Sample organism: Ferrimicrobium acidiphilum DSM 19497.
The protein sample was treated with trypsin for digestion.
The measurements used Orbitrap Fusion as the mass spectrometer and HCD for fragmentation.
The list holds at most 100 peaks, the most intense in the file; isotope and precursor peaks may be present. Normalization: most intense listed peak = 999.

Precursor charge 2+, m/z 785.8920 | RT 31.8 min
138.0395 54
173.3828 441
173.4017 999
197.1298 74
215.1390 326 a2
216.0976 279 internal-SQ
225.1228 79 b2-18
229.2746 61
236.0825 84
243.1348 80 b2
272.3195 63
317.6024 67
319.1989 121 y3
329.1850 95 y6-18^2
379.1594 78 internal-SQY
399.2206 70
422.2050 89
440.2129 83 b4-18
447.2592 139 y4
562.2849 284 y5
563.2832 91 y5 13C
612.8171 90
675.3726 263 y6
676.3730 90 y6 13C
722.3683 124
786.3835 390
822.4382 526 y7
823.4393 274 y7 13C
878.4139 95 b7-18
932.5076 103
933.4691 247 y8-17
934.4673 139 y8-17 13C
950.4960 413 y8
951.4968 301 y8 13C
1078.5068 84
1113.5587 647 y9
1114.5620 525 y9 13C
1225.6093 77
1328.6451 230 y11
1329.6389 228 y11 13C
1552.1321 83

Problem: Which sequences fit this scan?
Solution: ELSQYQFLDQTAK (confident, 99%)

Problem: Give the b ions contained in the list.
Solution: b2.

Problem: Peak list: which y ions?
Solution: y3, y4, y5, y6, y7, y8, y9 and y11.

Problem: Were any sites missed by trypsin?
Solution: No, none.

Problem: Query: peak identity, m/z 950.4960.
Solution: m/z 950.4960 is labelled y8, which refers to the last 8 residues (QFLDQTAK), charge 1+.